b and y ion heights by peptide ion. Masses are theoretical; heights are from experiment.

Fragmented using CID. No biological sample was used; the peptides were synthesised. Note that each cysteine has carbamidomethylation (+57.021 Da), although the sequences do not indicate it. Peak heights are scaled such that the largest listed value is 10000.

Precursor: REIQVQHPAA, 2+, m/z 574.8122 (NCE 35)
258.145 4092 [y(3)]; 286.151 62 [b(2)]; 313.685 129 [b(5)^2+]; 375.698 15 [y(7)^2+]; 395.204 569 [y(4)]; 399.235 161 [b(3)]; 432.240 679 [y(8)^2+]; 446.243 3196 [b(7)^2+]
494.770 1414 [b(8)^2+]; 496.762 72 [y(9)^2+]; 523.262 249 [y(5)]; 527.294 523 [b(4)]; 530.288 6621 [b(9)^2+]; 622.331 267 [y(6)]; 626.362 830 [b(5)]; 750.389 59 [y(7)]
754.421 3240 [b(6)]; 863.473 493 [y(8)]; 891.480 10000 [b(7)]; 992.516 108 [y(9)]

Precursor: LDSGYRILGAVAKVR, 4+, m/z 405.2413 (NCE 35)
158.445 4 [y(4)^3+]; 175.119 24 [y(1)]; 229.118 586 [b(2)]; 237.163 41 [y(4)^2+]; 271.848 6 [y(8)^3+]; 274.187 44 [y(2)]; 286.698 42 [y(5)^2+]; 309.543 6 [y(9)^3+]
316.150 35 [b(3)]; 322.216 15 [y(6)^2+]; 346.672 10 [b(6)^2+]; 350.727 157 [y(7)^2+]; 361.577 51 [y(10)^3+]; 407.269 5 [y(8)^2+]; 415.931 152 [y(11)^3+]; 434.938 481 [y(12)^3+]
448.926 1 [b(13)^3+]; 459.756 38 [b(8)^2+]; 463.811 47 [y(9)^2+]; 463.949 10000 [y(13)^3+]; 473.319 159 [y(4)]; 481.949 14 [b(14)^3+]; 488.267 9 [b(9)^2+]; 502.291 7065 [y(14)^3+]
523.785 14 [b(10)^2+]; 536.235 5 [b(5)]; 541.861 10 [y(10)^2+]; 572.388 34 [y(5)]; 573.319 14 [b(11)^2+]; 608.838 3 [b(12)^2+]; 623.393 14 [y(11)^2+]; 643.425 10 [y(6)]
651.904 49 [y(12)^2+]; 692.336 12 [b(6)]; 695.420 3 [y(13)^2+]; 700.446 39 [y(7)]; 805.420 7 [b(7)]; 813.531 3 [y(8)]; 918.504 7 [b(8)]; 926.615 1 [y(9)]
1046.563 2 [b(10)]

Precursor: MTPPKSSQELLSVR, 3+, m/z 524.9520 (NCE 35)
175.119 21 [y(1)]; 181.113 19 [y(3)^2+]; 233.095 1357 [b(2)]; 237.655 12 [y(4)^2+]; 274.187 54 [y(2)]; 278.152 4 [b(5)^2+]; 294.197 48 [y(5)^2+]; 321.668 4 [b(6)^2+]
330.148 9 [b(3)]; 358.719 48 [y(6)^2+]; 361.219 379 [y(3)]; 365.184 7 [b(7)^2+]; 422.748 22 [y(7)^2+]; 427.201 32 [b(4)]; 429.213 46 [b(8)^2+]; 466.264 25 [y(8)^2+]
474.303 504 [y(4)]; 493.734 93 [b(9)^2+]; 509.780 60 [y(9)^2+]; 550.276 234 [b(10)^2+]; 555.296 7 [b(5)]; 573.828 54 [y(10)^2+]; 587.388 206 [y(5)]; 606.818 156 [b(11)^2+]
622.354 757 [y(11)^2+]; 642.328 13 [b(6)]; 650.334 41 [b(12)^2+]; 670.880 10000 [y(12)^2+]; 699.869 32 [b(13)^2+]; 716.430 132 [y(6)]; 721.404 1179 [y(13)^2+]; 729.360 19 [b(7)]
844.489 3 [y(7)]; 857.419 24 [b(8)]; 931.521 2 [y(8)]; 986.461 20 [b(9)]; 1018.553 12 [y(9)]; 1099.545 5 [b(10)]; 1243.700 9 [y(11)]